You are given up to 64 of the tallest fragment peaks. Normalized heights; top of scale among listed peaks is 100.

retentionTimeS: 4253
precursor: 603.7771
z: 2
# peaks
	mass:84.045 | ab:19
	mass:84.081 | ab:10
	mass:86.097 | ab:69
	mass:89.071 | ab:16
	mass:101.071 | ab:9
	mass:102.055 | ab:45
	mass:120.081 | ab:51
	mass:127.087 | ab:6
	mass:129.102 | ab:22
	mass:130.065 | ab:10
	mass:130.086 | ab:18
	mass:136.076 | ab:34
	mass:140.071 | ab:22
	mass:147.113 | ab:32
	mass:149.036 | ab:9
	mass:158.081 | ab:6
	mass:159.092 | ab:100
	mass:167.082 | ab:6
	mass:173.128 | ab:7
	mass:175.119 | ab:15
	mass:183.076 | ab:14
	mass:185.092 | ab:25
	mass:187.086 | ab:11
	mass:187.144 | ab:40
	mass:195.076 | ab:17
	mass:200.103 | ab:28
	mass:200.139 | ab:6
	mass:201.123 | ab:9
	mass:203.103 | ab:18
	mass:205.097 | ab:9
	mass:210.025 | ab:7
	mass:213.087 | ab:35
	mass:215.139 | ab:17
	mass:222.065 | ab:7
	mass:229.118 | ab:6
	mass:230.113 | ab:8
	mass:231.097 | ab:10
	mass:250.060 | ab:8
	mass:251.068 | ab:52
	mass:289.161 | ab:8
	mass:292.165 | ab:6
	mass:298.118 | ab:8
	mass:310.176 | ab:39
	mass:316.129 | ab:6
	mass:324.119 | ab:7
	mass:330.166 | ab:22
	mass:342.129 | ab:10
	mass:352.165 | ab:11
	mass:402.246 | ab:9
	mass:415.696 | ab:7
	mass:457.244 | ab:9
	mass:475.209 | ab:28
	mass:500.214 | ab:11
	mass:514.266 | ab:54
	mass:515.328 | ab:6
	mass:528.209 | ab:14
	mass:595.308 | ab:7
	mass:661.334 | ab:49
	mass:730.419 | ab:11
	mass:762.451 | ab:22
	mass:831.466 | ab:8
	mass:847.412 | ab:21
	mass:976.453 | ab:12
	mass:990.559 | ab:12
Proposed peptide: ETEWFGFYK
Reliability: 99%
PTMs: none; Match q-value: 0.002; Source protein: Palmitoyl-protein thioesterase 1 (PLOB_00017818, A0ABN8NIB5); Residues: 234-242
Fragment matches: 84.045 is imm. E-H2O | 84.081 is imm. K-NH3 | 102.055 is a1 | 120.081 is imm. F | 129.102 is y1-H2O | 130.086 is y1-NH3 | 136.076 is imm. Y | 147.113 is y1 | 159.092 is imm. W | 203.103 is a2 | 205.097 is internal-FG | 213.087 is b2-H2O | 231.097 is b2 | 292.165 is y2-H2O | 298.118 is internal-EW-H2O | 310.176 is y2 | 316.129 is internal-EW | 342.129 is b3-H2O | 352.165 is internal-FGF | 415.696 is y6-NH3++ | 457.244 is y3 | 514.266 is y4 | 528.209 is b4-H2O | 661.334 is y5 | 847.412 is y6 | 976.453 is y7

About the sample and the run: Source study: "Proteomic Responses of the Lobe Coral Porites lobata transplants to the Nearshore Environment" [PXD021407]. Biological source: Porites lobata. Coral host S9 fraction in 6 M urea, centrifuged to remove zooxanthellae; reduced, alkylated, trypsin-digested; nanoLC C18 (5-35% acetonitrile, 90 min) on Q Exactive, top-20 DDA, triplicate injections, QC every 5th injection. Sample conditions: material: coral fragment; extract: host S9 post-mitochondrial protein fraction, tryptic digest. Protein cleavage by trypsin. Instrument used: Q Exactive. Fragmentation used: HCD.